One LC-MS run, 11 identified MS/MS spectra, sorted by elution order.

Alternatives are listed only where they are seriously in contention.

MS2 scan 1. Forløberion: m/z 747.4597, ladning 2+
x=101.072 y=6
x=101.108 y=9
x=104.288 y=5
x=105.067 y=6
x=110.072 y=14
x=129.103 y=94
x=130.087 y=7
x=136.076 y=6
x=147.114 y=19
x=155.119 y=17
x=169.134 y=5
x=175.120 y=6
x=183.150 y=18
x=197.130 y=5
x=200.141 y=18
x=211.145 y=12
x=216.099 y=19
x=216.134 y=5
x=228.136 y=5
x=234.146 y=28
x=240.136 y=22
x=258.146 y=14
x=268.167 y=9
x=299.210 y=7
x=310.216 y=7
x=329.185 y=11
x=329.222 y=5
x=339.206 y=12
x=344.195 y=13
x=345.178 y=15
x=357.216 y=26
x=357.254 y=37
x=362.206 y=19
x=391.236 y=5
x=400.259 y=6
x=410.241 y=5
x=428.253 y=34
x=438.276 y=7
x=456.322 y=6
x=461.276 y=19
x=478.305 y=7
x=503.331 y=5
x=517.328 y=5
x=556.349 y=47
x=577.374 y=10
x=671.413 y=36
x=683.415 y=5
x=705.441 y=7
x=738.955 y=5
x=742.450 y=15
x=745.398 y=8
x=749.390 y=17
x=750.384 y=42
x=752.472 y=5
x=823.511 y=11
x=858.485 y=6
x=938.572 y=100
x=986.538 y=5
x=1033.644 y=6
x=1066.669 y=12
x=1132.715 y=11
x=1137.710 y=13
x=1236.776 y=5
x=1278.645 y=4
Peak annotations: 147.114 -> y1; 234.146 -> y2; 362.206 -> y3; 461.276 -> y4; 671.413 -> y6; 742.450 -> y7; 938.572 -> y9; 1066.669 -> y10; 1137.710 -> y11; 1236.776 -> y12; 683.415 -> y13^2+; 258.146 -> b2; 357.216 -> b3; 428.253 -> b4; 556.349 -> b5; 752.472 -> b7; 823.511 -> b8; 1033.644 -> b10; 517.328 -> b10^2+; 1132.715 -> b11; 129.103 -> y1-H2O; 130.087 -> y1-NH3; 216.134 -> y2-H2O; 344.195 -> y3-H2O; 345.178 -> y3-NH3; 240.136 -> b2-H2O; 339.206 -> b3-H2O; 410.241 -> b4-H2O; 101.108 -> a1; 329.222 -> a3; 400.259 -> a4; 738.955 -> prec-NH3^2+; 169.134 -> internal PV-CO; 183.150 -> internal PI-CO; 197.130 -> internal PV; 200.141 -> internal AK; 211.145 -> internal PI; 228.136 -> internal VQ; 268.167 -> internal PVA; 299.210 -> internal VAK; 310.216 -> internal PIV; 438.276 -> internal PIVQ; 478.305 -> internal PVAPI; 577.374 -> internal PVAPIV; 101.072 -> imm. Q
Possible identities: {"KEVAKPVAPIVQSK": "secure"}
Calculated monoisotopic mass: 1492.8977 Da; Backbone bonds with an ion: 11 of 13
Likely interfering peptide: SQYEQLAEQNRK/2 at m/z 747.37, with 216.099 -> b2; 745.398 -> y6; 858.485 -> y7; 986.538 -> y8; 1278.645 -> y10

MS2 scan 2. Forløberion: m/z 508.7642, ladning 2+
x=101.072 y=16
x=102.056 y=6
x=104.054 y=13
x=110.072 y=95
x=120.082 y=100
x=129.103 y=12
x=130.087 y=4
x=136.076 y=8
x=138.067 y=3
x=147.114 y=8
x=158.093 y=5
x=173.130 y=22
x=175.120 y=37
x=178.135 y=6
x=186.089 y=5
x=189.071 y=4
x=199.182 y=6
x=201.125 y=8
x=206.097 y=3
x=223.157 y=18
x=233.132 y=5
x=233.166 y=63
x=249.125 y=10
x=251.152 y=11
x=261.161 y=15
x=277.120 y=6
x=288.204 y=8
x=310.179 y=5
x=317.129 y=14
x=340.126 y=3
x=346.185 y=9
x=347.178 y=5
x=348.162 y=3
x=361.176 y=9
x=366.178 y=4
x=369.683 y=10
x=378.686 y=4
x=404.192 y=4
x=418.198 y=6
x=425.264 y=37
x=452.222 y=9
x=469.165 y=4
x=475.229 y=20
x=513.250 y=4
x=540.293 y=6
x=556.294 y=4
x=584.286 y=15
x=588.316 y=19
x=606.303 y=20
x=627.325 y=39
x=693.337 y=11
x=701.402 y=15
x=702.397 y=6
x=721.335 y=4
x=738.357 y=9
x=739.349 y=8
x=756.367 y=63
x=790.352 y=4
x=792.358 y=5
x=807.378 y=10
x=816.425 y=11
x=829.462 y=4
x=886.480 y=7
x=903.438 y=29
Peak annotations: 175.120 -> y1; 288.204 -> y2; 425.264 -> y3; 540.293 -> y4; 627.325 -> y5; 756.367 -> y6; 378.686 -> y6^2+; 903.438 -> y7; 452.222 -> y7^2+; 261.161 -> b2; 158.093 -> y1-NH3; 738.357 -> y6-H2O; 369.683 -> y6-H2O^2+; 233.166 -> a2; 223.157 -> internal HI-CO; 249.125 -> internal FE-CO; 251.152 -> internal HI; 277.120 -> internal FE; 340.126 -> internal SDH; 366.178 -> internal DHI; 102.056 -> imm. E; 110.072 -> imm. H; 120.082 -> imm. F
Possible identities: {"LFESDHIR": "secure"}
Calculated monoisotopic mass: 1015.5087 Da; Backbone bonds with an ion: 7 of 7

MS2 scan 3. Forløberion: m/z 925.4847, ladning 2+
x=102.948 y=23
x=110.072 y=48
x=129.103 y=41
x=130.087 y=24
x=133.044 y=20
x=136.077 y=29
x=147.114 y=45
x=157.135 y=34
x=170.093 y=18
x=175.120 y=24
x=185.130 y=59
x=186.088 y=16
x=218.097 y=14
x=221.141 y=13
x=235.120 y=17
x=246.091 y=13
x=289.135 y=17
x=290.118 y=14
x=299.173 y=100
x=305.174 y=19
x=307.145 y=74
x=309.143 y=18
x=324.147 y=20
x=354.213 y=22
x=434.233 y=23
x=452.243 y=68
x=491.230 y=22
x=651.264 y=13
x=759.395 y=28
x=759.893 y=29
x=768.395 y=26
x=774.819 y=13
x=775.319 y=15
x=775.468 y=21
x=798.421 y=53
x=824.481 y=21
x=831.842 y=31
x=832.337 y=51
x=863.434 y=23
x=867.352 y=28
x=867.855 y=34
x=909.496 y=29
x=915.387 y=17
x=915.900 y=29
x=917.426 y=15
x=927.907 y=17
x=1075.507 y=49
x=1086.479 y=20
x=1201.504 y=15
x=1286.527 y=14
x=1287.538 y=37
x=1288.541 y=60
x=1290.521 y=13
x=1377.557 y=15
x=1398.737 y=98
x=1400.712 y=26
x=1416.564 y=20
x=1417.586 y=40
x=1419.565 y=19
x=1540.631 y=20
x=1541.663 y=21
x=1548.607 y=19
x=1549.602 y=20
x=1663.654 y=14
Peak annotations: 175.120 -> y1; 863.434 -> y7; 1075.507 -> y9; 1398.737 -> y12; 768.395 -> y13^2+; 452.243 -> b3; 775.468 -> b6; 759.395 -> y13-H2O^2+; 759.893 -> y13-NH3^2+; 434.233 -> b3-H2O; 110.072 -> imm. H
Possible identities: {"KWHPLLPDSEETNKR": "probable"}
Calculated monoisotopic mass: 1848.9482 Da; Backbone bonds with an ion: 5 of 14

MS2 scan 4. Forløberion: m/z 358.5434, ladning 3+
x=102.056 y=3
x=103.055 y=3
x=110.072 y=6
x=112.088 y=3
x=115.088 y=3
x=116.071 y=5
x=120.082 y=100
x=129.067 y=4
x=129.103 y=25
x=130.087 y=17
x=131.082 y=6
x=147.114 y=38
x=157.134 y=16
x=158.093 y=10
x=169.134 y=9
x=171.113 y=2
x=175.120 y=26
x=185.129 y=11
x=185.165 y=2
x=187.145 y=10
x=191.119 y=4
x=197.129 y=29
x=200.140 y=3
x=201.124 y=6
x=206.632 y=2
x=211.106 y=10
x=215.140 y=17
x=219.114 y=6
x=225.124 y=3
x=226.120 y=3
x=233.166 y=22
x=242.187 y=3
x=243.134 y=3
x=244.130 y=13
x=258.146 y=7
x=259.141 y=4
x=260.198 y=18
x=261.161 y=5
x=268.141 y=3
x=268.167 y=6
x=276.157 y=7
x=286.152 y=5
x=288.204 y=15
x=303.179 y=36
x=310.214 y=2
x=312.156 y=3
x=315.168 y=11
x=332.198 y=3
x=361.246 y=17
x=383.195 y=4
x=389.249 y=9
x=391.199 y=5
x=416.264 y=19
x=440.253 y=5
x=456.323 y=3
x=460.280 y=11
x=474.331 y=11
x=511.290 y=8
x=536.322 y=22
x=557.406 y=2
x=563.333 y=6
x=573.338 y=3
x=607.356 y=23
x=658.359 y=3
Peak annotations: 175.120 -> y1; 303.179 -> y3; 416.264 -> y4; 563.333 -> y5; 244.130 -> b2; 440.253 -> b4; 511.290 -> b5; 658.359 -> b6; 158.093 -> y1-NH3; 286.152 -> y3-NH3; 226.120 -> b2-H2O; 268.167 -> internal PVA; 312.156 -> internal DPV; 332.198 -> internal AFL; 383.195 -> internal DPVA; 112.088 -> imm. R-NH3; 120.082 -> imm. F
Possible identities: {"KDPVAFLGAR": "secure"}
Calculated monoisotopic mass: 1072.6029 Da; Backbone bonds with an ion: 6 of 9

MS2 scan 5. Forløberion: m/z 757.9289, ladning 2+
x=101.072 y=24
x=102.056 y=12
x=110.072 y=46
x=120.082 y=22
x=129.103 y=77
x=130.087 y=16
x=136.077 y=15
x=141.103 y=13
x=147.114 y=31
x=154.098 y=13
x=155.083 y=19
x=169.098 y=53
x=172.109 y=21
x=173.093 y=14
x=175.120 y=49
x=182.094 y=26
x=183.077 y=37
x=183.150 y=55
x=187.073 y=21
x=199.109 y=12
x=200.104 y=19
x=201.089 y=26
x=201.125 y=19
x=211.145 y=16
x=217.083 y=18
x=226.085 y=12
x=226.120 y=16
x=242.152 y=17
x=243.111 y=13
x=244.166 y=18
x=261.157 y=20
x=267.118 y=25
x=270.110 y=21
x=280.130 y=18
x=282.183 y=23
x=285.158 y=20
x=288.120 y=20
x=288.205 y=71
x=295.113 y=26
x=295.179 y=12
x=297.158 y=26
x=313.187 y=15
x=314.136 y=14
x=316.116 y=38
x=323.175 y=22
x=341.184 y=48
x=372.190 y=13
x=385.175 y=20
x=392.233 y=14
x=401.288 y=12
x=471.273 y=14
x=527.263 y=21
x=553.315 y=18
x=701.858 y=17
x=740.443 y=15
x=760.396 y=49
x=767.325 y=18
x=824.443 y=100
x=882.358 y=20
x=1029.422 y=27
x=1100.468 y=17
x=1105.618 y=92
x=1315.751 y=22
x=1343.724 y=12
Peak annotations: 175.120 -> y1; 471.273 -> y4; 824.443 -> y7; 1105.618 -> y10; 553.315 -> y10^2+; 1315.751 -> y12; 200.104 -> b2; 297.158 -> b3; 182.094 -> b2-H2O; 183.077 -> b2-NH3; 280.130 -> b3-NH3; 392.233 -> b4-H2O; 101.072 -> a1; 172.109 -> a2; 282.183 -> internal API
Possible identities: {"QAPIPAIPQQPAQR": "probable"}
Calculated monoisotopic mass: 1513.8365 Da; Backbone bonds with an ion: 6 of 13

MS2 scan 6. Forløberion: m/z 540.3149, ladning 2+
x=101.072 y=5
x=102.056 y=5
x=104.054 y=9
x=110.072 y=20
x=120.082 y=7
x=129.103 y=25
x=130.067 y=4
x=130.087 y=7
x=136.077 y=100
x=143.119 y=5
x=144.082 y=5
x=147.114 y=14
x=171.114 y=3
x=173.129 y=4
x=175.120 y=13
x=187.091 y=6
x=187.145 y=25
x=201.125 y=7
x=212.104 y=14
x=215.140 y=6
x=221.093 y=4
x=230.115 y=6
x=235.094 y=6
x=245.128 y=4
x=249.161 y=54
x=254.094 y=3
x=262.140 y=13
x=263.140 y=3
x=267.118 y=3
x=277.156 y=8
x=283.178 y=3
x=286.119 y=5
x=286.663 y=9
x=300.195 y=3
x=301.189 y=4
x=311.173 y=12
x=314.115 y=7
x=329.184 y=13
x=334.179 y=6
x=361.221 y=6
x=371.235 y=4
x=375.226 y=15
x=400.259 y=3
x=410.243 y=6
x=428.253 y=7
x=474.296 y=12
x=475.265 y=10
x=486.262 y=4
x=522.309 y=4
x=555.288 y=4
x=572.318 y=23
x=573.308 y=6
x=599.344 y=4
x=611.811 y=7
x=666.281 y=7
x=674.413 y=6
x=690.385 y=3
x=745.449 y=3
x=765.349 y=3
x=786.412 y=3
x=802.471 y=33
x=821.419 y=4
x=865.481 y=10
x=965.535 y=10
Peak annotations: 147.114 -> y1; 262.140 -> y2; 375.226 -> y3; 474.296 -> y4; 674.413 -> y6; 745.449 -> y7; 802.471 -> y8; 965.535 -> y9; 277.156 -> b2; 334.179 -> b3; 129.103 -> y1-H2O; 130.087 -> y1-NH3; 249.161 -> a2; 173.129 -> internal TV-CO; 201.125 -> internal TV; 212.104 -> internal GAT-H2O; 221.093 -> internal YG; 230.115 -> internal GAT; 300.195 -> internal TVV; 329.184 -> internal GATV; 136.077 -> imm. Y
Possible identities: {"LYGATVVLDK isolated at M+1": "probable"}
Calculated monoisotopic mass: 1077.6070 Da; Backbone bonds with an ion: 8 of 9

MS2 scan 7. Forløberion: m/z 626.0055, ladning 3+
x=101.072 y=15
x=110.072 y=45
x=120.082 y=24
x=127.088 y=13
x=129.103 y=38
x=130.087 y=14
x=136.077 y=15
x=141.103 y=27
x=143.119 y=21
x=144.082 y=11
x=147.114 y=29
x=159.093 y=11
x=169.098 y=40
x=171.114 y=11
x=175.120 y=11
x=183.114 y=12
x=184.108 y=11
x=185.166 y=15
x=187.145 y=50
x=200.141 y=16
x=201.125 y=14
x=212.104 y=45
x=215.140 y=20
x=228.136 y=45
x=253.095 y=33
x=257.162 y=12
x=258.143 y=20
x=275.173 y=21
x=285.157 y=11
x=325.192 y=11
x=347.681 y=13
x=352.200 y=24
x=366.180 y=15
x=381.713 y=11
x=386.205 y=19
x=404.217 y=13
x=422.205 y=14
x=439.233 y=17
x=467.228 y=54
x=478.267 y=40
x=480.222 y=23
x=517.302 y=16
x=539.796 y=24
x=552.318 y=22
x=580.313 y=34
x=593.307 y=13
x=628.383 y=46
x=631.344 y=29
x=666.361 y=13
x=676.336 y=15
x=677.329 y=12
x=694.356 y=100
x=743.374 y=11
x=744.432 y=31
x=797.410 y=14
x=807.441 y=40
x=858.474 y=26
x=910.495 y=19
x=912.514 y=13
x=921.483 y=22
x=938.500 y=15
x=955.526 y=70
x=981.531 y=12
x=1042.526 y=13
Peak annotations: 147.114 -> y1; 275.173 -> y2; 404.217 -> y3; 517.302 -> y4; 631.344 -> y5; 744.432 -> y6; 858.474 -> y7; 955.526 -> y8; 478.267 -> y8^2+; 215.140 -> b2; 352.200 -> b3; 467.228 -> b4; 580.313 -> b5; 694.356 -> b6; 347.681 -> b6^2+; 807.441 -> b7; 921.483 -> b8; 129.103 -> y1-H2O; 130.087 -> y1-NH3; 257.162 -> y2-H2O; 258.143 -> y2-NH3; 386.205 -> y3-H2O; 938.500 -> y8-NH3; 677.329 -> b6-NH3; 187.145 -> a2; 439.233 -> a4; 552.318 -> a5; 666.361 -> a6; 184.108 -> internal NP-CO; 200.141 -> internal IN-CO; 212.104 -> internal NP; 228.136 -> internal IN; 253.095 -> internal HD; 325.192 -> internal INP; 366.180 -> internal LHD; 480.222 -> internal HDIN; 101.072 -> imm. Q; 110.072 -> imm. H
Possible identities: {"TLHDININPNLNLEQK": "secure"}
Calculated monoisotopic mass: 1874.9850 Da; Backbone bonds with an ion: 14 of 15

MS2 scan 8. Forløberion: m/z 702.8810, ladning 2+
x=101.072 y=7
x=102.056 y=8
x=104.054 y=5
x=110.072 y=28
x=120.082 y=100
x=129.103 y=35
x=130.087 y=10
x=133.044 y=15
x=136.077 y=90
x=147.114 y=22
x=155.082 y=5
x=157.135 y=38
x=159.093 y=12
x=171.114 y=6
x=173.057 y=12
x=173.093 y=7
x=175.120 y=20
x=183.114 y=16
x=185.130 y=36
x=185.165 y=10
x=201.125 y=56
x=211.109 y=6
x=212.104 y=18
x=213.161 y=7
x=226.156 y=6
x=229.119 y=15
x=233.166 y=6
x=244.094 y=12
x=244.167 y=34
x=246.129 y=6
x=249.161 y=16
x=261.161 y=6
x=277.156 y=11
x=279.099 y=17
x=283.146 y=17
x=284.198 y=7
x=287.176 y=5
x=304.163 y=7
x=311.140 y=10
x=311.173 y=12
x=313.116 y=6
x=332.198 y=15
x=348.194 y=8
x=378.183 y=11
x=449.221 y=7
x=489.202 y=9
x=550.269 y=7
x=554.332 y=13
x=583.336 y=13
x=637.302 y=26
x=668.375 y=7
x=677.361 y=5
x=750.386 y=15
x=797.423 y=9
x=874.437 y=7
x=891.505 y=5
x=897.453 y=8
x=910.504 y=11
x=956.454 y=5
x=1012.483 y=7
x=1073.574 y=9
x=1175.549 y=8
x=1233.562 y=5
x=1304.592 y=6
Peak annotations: 147.114 -> y1; 244.167 -> y2; 554.332 -> y5; 668.375 -> y6; 797.423 -> y7; 910.504 -> y8; 1073.574 -> y9; 185.130 -> b2; 332.198 -> b3; 129.103 -> y1-H2O; 130.087 -> y1-NH3; 226.156 -> y2-H2O; 157.135 -> a2; 212.104 -> internal NP; 233.166 -> internal LF-CO; 244.094 -> internal EN; 249.161 -> internal YL-CO; 261.161 -> internal LF; 277.156 -> internal YL; 283.146 -> internal FY-CO; 311.140 -> internal FY; 311.173 -> internal PNV; 102.056 -> imm. E; 120.082 -> imm. F; 136.077 -> imm. Y
Possible identities: {"ALFYLENPNVPK": "secure"}
Calculated monoisotopic mass: 1403.7449 Da; Backbone bonds with an ion: 8 of 11

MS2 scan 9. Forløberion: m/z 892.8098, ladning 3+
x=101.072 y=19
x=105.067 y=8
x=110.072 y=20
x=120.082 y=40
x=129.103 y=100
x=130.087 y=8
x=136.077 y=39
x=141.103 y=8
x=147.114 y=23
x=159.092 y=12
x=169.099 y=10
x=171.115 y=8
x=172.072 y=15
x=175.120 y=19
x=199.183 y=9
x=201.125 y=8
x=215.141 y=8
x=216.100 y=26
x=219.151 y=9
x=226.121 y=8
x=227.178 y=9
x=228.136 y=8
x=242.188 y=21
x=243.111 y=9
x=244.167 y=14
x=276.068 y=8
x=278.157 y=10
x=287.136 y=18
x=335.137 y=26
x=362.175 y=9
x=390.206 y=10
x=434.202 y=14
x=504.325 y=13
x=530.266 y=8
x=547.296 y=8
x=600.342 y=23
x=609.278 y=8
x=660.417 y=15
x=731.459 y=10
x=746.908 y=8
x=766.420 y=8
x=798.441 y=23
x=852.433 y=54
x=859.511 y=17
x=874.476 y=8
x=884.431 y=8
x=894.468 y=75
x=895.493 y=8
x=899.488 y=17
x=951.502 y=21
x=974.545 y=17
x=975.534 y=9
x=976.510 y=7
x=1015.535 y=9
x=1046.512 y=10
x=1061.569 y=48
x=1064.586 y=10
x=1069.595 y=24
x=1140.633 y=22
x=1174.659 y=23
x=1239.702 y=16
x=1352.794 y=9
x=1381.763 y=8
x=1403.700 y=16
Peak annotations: 147.114 -> y1; 278.157 -> y2; 504.325 -> y4; 660.417 -> y6; 731.459 -> y7; 859.511 -> y9; 1061.569 -> y11; 1174.659 -> y12; 242.188 -> b2; 974.545 -> b10; 129.103 -> y1-H2O; 130.087 -> y1-NH3; 216.100 -> internal GGT; 228.136 -> internal AGV; 243.111 -> internal AGN; 287.136 -> internal ASQ; 101.072 -> imm. Q; 120.082 -> imm. F
Possible identities: {"LKPAFGGTTTAGNASQISDGAAGVLLMK": "probable"}
Calculated monoisotopic mass: 2675.3953 Da; Backbone bonds with an ion: 10 of 27

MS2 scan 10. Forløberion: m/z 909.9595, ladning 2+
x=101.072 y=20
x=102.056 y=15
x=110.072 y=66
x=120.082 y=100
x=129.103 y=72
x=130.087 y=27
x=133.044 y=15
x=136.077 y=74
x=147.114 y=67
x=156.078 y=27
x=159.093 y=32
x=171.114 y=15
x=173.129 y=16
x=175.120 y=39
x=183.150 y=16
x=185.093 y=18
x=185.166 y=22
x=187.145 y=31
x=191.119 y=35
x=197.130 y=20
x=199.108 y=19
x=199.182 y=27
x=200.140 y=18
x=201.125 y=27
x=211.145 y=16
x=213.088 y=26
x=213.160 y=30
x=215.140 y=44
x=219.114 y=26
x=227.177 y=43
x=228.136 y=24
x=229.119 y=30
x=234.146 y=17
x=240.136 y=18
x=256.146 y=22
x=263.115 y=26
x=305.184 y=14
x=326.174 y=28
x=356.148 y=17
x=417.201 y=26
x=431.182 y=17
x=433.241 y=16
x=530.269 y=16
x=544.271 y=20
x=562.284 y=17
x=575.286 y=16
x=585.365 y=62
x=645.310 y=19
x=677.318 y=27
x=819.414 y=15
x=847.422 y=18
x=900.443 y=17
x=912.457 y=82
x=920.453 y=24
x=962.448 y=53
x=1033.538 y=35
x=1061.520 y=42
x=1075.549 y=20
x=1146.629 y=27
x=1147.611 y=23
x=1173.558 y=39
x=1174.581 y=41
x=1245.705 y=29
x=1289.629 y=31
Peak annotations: 147.114 -> y1; 234.146 -> y2; 305.184 -> y3; 433.241 -> y4; 562.284 -> y5; 677.318 -> y6; 847.422 -> y8; 962.448 -> y9; 1061.520 -> y10; 1289.629 -> y12; 215.140 -> b2; 417.201 -> b4; 645.310 -> b6; 129.103 -> y1-H2O; 130.087 -> y1-NH3; 544.271 -> y5-H2O; 197.130 -> b2-H2O; 187.145 -> a2; 431.182 -> internal SDLD; 101.072 -> imm. Q; 102.056 -> imm. E
Possible identities: {"LTSDLDLVDAVDEQASK": "secure"}
Calculated monoisotopic mass: 1817.8895 Da; Backbone bonds with an ion: 13 of 16

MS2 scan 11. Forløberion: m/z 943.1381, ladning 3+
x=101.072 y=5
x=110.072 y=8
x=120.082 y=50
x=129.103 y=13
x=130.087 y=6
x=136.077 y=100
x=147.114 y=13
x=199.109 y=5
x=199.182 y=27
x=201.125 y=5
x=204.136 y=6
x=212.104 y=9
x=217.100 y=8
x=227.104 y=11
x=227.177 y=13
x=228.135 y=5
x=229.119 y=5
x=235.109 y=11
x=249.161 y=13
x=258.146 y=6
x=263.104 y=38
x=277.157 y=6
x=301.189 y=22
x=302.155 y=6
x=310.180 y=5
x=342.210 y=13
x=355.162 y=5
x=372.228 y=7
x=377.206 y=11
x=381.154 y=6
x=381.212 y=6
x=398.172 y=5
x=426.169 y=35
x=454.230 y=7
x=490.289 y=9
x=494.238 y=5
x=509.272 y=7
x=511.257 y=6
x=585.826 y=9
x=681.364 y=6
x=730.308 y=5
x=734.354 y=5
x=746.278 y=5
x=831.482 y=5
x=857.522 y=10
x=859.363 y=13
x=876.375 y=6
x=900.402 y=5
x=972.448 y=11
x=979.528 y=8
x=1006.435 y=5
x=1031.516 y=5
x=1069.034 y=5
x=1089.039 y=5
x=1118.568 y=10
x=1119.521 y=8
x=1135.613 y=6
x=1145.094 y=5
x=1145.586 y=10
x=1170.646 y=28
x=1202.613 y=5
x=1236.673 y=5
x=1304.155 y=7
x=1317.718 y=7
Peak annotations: 147.114 -> y1; 377.206 -> y3; 490.289 -> y4; 1170.646 -> y10; 585.826 -> y10^2+; 1317.718 -> y11; 263.104 -> b2; 426.169 -> b3; 129.103 -> y1-H2O; 130.087 -> y1-NH3; 258.146 -> y2-H2O; 235.109 -> a2; 398.172 -> a3; 199.109 -> internal PE-CO; 199.182 -> internal IL-CO; 201.125 -> internal LD-CO; 227.104 -> internal PE; 227.177 -> internal IL; 228.135 -> internal IN; 229.119 -> internal LD; 249.161 -> internal YI-CO; 277.157 -> internal YI; 381.154 -> internal GGHE; 454.230 -> internal PEIN; 681.364 -> internal PEINNI; 110.072 -> imm. H; 120.082 -> imm. F; 136.077 -> imm. Y
Possible identities: {"FDYILDSYGGHELFPEINNILTEK": "probable"}
Calculated monoisotopic mass: 2826.3752 Da; Backbone bonds with an ion: 7 of 23

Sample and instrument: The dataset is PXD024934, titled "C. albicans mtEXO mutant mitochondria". Taxon: Candida albicans. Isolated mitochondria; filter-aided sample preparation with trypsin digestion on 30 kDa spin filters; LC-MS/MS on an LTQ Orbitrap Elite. Recorded for this sample: material: isolated mitochondria; extract: FASP trypsin digest. Proteins were cut into peptides with trypsin. The fragmentation method was HCD, and the measurements were made on LTQ Orbitrap Elite.